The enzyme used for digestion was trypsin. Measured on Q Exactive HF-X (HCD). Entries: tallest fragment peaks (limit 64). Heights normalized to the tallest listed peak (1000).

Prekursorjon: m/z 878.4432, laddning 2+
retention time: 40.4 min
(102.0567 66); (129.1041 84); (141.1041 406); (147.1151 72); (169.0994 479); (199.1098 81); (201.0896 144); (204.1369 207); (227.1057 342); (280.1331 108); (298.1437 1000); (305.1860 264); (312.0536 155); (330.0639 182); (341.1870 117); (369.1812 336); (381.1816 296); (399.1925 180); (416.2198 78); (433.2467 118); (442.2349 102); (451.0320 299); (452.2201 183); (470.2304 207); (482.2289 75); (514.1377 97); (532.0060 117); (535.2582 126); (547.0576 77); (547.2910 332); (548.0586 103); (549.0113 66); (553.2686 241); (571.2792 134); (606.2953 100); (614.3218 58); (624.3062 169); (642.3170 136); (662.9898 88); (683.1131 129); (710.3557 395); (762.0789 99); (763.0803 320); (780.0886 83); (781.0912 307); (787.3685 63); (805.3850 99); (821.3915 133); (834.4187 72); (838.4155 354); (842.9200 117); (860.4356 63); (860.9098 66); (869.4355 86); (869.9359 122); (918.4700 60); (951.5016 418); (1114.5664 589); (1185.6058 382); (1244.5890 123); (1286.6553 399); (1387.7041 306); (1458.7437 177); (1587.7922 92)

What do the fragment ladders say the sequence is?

For precursor m/z 878.4432 and charge 2+: neutral mass 1754.872 Da.

y ions, from the C-terminus, starting at water plus a proton (19.018):
y1 147.1151: +128.0973 = K
y2 204.1369: +57.0218 = G
y3 305.1860: +101.0491 = T
y4 433.2467: +128.0607 = Q
y5 547.2910: +114.0443 = N
y6 710.3557: +163.0647 = Y
y7 838.4155: +128.0598 = Q
y8 951.5016: +113.0861 = L/I
y9 1114.5664: +163.0648 = Y
y10 1185.6058: +71.0394 = A
y11 1286.6553: +101.0495 = T
y12 1387.7041: +101.0488 = T
y13 1458.7437: +71.0396 = A
y14 1587.7922: +129.0485 = E
Step from the last y ion to MH+: 168.09 = possibly A + P (order not shown)

b fragments, read from the N-terminus, starting with one proton (1.007):
b2 169.0994: +168.0921 = possibly A + P (order not shown)
b3 298.1437: +129.0443 = E
b4 369.1812: +71.0375 = A
b5 470.2304: +101.0492 = T
b6 571.2792: +101.0488 = T
b7 642.3170: +71.0378 = A
b8 805.3850: +163.0680 = Y
b9 918.4700: +113.0850 = L/I

These steps get as far as [168.0921 Da]EATTAYLQYNQTGK, leaving the gaps open. Any L could be I.

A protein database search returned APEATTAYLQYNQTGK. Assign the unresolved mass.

- AP: calculated 168.090, observed 168.0921
Whole peptide: calculated 1754.848 Da, measured 1754.872.

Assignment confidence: 0.99
Ions assigned:
| m/z | ion |
|---|---|
| 147.1151 | y1 |
| 204.1369 | y2 |
| 305.1860 | y3 |
| 433.2467 | y4 |
| 547.2910 | y5 |
| 710.3557 | y6 |
| 838.4155 | y7 |
| 951.5016 | y8 |
| 1114.5664 | y9 |
| 1185.6058 | y10 |
| 1286.6553 | y11 |
| 1387.7041 | y12 |
| 1458.7437 | y13 |
| 1587.7922 | y14 |
| 842.9200 | y15 2+ |
| 169.0994 | b2 |
| 298.1437 | b3 |
| 369.1812 | b4 |
| 470.2304 | b5 |
| 571.2792 | b6 |
| 642.3170 | b7 |
| 805.3850 | b8 |
| 918.4700 | b9 |
| 129.1041 | y1-H2O |
| 416.2198 | y4-NH3 |
| 821.3915 | y7-NH3 |
| 280.1331 | b3-H2O |
| 452.2201 | b5-H2O |
| 553.2686 | b6-H2O |
| 624.3062 | b7-H2O |
| 787.3685 | b8-H2O |
| 141.1041 | a2 |
| 341.1870 | a4 |
| 442.2349 | a5 |
| 614.3218 | a7 |
| 869.4355 | p-H2O 2+ |
| 869.9359 | p-NH3 2+ |
| 199.1098 | int PE-CO |
| 201.0896 | int EA |
| 227.1057 | int PE |
| 399.1925 | int PEAT |
| 102.0567 | imm(E) |